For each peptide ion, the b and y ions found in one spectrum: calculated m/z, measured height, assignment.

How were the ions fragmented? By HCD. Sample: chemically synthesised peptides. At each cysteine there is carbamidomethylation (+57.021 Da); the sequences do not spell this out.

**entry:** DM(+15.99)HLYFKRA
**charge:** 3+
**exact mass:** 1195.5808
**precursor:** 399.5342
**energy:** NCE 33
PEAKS
187.629[2] y3^2;246.156[27] y2;257.110[2] b4^2;261.163[16] y4^2;263.070[4] b2
342.695[16] y5^2;374.251[100] y3;399.237[21] y6^2;400.129[26] b3;467.767[56] y7^2
513.213[13] b4;521.319[98] y4;541.284[3] y8^2;684.383[76] y5;797.467[38] y6

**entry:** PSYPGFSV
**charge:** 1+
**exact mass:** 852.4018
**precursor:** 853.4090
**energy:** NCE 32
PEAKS
185.092[8] b2;205.118[6] y2;348.155[7] b3;352.187[5] y3;409.208[2] y4
445.208[3] b4;502.230[3] b5;506.261[100] y5;649.298[4] b6;669.324[14] y6
736.330[2] b7

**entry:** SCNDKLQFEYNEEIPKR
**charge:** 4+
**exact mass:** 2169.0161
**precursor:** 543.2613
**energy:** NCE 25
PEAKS
175.119[2] y1;200.637[5] y3^2;248.070[30] b2;257.179[5] y4^2;321.700[4] y5^2
359.663[1] b6^2;386.222[2] y6^2;400.267[26] y3;423.692[8] b7^2;442.223[5] y10^3
443.243[5] y7^2;477.140[3] b4;484.909[2] y11^3;497.227[2] b8^2;513.351[7] y4
522.603[1] y12^3;524.775[24] y8^2;561.748[3] b9^2;565.302[5] y13^3;589.296[17] y9^2
603.644[13] y14^3;605.235[3] b5;641.658[100] y15^3;642.393[6] y5;662.830[31] y10^2
695.002[8] y16^3;700.301[2] b11^2;726.859[5] y11^2;764.822[3] b12^2;771.436[3] y6
783.402[3] y12^2;829.344[2] b13^2;846.377[4] b7;885.479[2] y7;1048.542[1] y8

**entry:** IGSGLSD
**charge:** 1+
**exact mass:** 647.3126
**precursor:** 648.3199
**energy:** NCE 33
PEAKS
171.113[12] b2;221.077[41] y2;258.145[26] b3;315.166[100] b4;334.161[10] y3
428.250[18] b5;478.214[5] y5;515.282[4] b6;535.236[8] y6

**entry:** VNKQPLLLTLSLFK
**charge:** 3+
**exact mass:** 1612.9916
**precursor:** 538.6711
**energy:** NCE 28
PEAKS
147.113[7] y1;214.119[12] b2;284.166[12] b5^2;294.181[10] y2;340.708[22] b6^2
342.214[4] b3;354.718[4] y6^2;397.250[22] b7^2;407.265[8] y3;411.260[8] y7^2
453.792[6] b8^2;470.272[15] b4;494.297[27] y4;504.316[4] b9^2;560.858[2] b10^2
567.325[12] b5;572.871[3] y10^2;607.381[37] y5;680.409[25] b6;700.947[13] y12^2
708.429[100] y6;757.969[15] y13^2;793.493[32] b7;821.513[78] y7;906.577[4] b8
934.597[49] y8;1007.625[3] b9;1047.681[3] y9;1144.734[13] y10;1272.793[2] y11